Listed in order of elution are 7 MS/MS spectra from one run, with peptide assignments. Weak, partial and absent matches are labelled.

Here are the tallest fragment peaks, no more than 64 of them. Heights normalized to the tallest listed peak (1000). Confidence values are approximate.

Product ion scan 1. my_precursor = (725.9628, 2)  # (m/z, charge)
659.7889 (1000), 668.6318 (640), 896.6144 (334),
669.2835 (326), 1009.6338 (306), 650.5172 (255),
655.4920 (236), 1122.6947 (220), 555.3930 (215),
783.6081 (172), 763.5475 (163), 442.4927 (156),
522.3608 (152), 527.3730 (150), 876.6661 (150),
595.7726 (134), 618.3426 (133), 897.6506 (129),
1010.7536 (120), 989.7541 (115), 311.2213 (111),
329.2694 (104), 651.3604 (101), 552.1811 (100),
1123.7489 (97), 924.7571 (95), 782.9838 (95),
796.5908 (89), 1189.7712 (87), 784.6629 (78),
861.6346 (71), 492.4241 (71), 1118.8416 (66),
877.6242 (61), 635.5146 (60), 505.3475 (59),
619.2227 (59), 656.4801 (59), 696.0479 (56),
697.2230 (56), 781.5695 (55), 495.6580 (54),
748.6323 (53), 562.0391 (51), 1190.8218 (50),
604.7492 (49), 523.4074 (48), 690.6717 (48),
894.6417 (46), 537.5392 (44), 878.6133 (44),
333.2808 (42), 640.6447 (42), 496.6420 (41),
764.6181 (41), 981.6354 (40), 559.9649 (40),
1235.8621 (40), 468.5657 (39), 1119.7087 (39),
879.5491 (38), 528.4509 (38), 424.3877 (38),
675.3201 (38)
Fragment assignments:
* 1009.6338 = y9
* 1122.6947 = y10
* 555.3930 = b5
* 796.5908 = b7
* 1189.7712 = b11
* 879.5491 = y8-NH3
* 311.2213 = b3-H2O
Suggested sequence: SKIIIIKKGHAKD
Est. probability: 90%
Modified residues: none; Chemical formula: C66H119N19O17; Protein's organism: Homo sapiens; Residues the ladder does not order: S1-I3, I6-K7, K8-A11, K12-D13

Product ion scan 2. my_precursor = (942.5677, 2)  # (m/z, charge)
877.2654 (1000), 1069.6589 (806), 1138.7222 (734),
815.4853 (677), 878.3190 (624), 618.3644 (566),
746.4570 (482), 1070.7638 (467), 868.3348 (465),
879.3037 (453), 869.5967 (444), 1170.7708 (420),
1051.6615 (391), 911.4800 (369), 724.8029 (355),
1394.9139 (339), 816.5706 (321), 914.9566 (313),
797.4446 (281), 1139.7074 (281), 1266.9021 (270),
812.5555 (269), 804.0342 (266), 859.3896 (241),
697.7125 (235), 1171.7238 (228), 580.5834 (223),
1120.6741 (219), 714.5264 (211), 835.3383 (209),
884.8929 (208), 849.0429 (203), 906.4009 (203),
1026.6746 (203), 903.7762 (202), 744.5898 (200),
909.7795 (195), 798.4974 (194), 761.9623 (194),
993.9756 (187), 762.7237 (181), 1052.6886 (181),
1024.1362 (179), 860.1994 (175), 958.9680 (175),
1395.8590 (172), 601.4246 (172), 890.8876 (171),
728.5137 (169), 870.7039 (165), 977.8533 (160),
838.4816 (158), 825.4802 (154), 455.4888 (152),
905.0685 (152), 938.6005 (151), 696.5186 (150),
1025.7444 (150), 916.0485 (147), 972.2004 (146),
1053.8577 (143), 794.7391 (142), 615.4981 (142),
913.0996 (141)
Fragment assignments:
* 618.3644 = y6
* 746.4570 = y7
* 1069.6589 = y10
* 1170.7708 = y11
* 815.4853 = b7
* 1138.7222 = b10
* 1394.9139 = b12
* 761.9623 = b14^2
* 1051.6615 = y10-H2O
* 1052.6886 = y10-NH3
* 797.4446 = b7-H2O
* 1120.6741 = b10-H2O
* 1139.7074 = b10 isotope
Suggested sequence: KSKEQLTPLIKKAGTEL
Est. probability: 90%
Modified residues: none; Chemical formula: C84H150N22O26; Protein's organism: Homo sapiens; Residues the ladder does not order: K1-L6, P8-I10, A13-G14, T15-L17

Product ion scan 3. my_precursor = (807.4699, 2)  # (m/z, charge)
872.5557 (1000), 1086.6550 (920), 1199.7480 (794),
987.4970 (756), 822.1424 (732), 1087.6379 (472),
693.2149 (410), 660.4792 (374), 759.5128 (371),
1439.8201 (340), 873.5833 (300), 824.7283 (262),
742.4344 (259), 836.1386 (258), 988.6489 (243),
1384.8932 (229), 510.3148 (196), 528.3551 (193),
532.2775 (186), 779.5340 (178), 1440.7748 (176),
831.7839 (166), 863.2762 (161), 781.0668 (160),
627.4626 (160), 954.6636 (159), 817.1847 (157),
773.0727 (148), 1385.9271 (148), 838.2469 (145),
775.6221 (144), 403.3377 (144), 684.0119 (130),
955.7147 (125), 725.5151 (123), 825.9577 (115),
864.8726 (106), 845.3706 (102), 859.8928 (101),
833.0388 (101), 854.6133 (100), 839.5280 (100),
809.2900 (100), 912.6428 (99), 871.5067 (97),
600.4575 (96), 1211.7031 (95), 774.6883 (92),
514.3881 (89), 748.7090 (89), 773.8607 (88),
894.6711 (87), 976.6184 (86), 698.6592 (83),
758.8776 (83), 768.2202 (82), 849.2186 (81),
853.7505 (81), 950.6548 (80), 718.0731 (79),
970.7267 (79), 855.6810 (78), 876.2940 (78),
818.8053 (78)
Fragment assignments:
* 532.2775 = y4
* 872.5557 = y7
* 1086.6550 = y9
* 1199.7480 = y10
* 742.4344 = b7
* 1211.7031 = b11
* 1439.8201 = b13
* 510.3148 = b5-H2O
Suggested sequence: TQGKIVDLVKELDR
Est. probability: 90%
Modified residues: none; Chemical formula: C70H124N20O23; Protein's organism: Homo sapiens; Residues the ladder does not order: T1-K4, V6-D7, L8-K10, L12-D13

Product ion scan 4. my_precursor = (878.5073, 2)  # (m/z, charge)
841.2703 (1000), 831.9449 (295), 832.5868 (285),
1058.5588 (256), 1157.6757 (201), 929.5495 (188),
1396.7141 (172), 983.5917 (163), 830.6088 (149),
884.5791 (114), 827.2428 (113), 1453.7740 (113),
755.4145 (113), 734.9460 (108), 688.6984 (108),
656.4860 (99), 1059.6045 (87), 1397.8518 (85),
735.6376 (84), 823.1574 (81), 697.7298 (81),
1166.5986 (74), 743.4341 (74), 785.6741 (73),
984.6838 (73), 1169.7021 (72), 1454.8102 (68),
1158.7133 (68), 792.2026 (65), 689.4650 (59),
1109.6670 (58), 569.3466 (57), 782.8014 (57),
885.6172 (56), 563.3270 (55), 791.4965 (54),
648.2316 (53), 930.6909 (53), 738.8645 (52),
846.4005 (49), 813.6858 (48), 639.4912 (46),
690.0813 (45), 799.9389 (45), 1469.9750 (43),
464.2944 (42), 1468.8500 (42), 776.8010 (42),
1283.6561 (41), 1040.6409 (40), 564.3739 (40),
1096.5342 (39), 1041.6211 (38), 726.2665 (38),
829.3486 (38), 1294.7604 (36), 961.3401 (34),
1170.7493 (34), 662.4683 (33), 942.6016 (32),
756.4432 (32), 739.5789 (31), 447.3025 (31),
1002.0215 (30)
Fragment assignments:
* 743.4341 = y7
* 929.5495 = y9
* 1058.5588 = y10
* 1157.6757 = y11
* 1468.8500 = y14
* 734.9460 = y14^2
* 1283.6561 = b12
* 1396.7141 = b13
* 1453.7740 = b14
* 831.9449 = b16-H2O^2
Suggested sequence: VSTPTLVEVSRNLGKVG
Est. probability: 90%
Modified residues: none; Chemical formula: C76H134N22O25; Protein's organism: Homo sapiens; Residues the ladder does not order: V1-T3, P4-L6, V9-S10, R11-N12, K15-G17

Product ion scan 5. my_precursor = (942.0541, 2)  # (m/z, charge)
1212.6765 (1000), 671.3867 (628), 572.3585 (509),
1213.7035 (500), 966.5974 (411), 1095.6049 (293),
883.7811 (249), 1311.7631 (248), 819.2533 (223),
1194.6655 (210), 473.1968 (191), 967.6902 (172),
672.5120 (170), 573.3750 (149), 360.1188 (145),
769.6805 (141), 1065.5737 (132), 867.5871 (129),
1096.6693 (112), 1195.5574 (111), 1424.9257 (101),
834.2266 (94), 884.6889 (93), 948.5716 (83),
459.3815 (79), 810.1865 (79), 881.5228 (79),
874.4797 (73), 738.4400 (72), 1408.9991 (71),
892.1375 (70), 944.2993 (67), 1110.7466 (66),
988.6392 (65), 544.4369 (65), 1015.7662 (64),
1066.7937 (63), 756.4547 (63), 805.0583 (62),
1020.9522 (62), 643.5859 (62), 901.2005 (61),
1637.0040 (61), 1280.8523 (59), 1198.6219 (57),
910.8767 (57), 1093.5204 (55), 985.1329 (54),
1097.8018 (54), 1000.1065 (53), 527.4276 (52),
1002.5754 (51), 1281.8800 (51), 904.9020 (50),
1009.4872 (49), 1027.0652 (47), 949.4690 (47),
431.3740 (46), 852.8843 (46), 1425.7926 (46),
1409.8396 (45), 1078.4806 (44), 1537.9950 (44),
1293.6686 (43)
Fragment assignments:
* 874.4797 = y8
* 1002.5754 = y9
* 1212.6765 = y11
* 1311.7631 = y12
* 572.3585 = b5
* 671.3867 = b6
* 881.5228 = b8
* 1110.7466 = b10
* 1280.8523 = b12
* 1637.0040 = b15
* 1194.6655 = y11-H2O
Suggested sequence: VPYVIVPLKTGLQEVEV
Est. probability: 90%
Modified residues: none; Chemical formula: C89H147N19O25; Protein's organism: Homo sapiens; Residues the ladder does not order: V1-I5, P7-L8, G11-L12, Q13-V15, E16-V17

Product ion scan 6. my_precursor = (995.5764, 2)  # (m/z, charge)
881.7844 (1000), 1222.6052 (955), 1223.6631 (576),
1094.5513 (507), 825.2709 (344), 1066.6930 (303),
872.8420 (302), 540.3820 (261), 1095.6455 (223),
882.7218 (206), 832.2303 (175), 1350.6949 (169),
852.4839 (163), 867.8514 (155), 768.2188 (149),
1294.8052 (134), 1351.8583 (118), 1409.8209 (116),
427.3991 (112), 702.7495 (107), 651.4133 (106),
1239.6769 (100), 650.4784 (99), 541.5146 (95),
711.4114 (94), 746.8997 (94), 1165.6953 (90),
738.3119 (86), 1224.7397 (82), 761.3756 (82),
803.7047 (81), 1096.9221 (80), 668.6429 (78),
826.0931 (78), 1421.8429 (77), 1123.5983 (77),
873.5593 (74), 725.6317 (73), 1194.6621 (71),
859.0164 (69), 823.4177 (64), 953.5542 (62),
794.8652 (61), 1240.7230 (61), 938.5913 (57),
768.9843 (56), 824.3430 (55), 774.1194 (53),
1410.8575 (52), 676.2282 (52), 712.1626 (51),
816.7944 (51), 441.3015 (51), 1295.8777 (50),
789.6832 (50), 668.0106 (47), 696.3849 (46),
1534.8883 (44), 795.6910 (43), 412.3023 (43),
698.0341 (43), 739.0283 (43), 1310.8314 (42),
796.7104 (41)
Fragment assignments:
* 1294.8052 = y12
* 696.3849 = b7
* 852.4839 = b8
* 1094.5513 = b10
* 1222.6052 = b11
* 1350.6949 = b12
* 1421.8429 = b13
* 711.4114 = b13^2
* 1534.8883 = b14
* 823.4177 = b16-NH3^2
* 1194.6621 = a11
Suggested sequence: VGPVDEVRELQKAIGAVPL
Est. probability: 75%
Other candidates: RGRRIQNKRAM[+15.9949]RRYL, 5%; none of these, 20%

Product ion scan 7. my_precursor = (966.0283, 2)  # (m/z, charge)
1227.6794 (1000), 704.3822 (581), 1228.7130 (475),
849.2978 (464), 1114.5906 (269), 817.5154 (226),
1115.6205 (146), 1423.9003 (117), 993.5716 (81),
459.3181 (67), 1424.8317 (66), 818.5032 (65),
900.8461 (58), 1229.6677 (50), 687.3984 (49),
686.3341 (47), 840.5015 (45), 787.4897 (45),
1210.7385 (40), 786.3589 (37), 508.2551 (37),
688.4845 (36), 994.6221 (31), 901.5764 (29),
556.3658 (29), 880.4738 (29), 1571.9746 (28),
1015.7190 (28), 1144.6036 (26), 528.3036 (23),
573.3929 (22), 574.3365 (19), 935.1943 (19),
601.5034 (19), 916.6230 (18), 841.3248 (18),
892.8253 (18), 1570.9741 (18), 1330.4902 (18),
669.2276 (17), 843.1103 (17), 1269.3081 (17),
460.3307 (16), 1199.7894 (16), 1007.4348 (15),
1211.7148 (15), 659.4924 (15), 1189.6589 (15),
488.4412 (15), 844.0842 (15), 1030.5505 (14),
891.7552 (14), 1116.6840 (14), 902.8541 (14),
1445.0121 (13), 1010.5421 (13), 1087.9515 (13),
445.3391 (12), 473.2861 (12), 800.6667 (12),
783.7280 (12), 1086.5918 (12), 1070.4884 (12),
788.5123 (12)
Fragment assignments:
* 508.2551 = y4
* 704.3822 = y6
* 1030.5505 = y9
* 1144.6036 = y10
* 1114.5906 = b10
* 1227.6794 = b11
* 686.3341 = y6-H2O
* 1086.5918 = a10
Suggested sequence: AYPRISVNNVLPVFDNL
Est. probability: 90%
Modified residues: none; Chemical formula: C89H139N23O25; Protein's organism: Homo sapiens; Residues the ladder does not order: A1-V7, N9-V10, P12-V13, F14-L17

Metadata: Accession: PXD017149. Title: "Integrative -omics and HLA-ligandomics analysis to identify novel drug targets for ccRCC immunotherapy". The biological source of the sample is Homo sapiens. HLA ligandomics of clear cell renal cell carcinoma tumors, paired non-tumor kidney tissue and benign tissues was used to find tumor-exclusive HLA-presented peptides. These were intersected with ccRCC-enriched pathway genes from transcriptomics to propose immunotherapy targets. Sample conditions: material: tumor tissue; clinical group: clear cell renal cell carcinoma; extract: HLA class II peptides (Tü39 and L243 immunoprecipitation). Measurement was carried out with no protease digestion. Acquisition: CID on LTQ Orbitrap.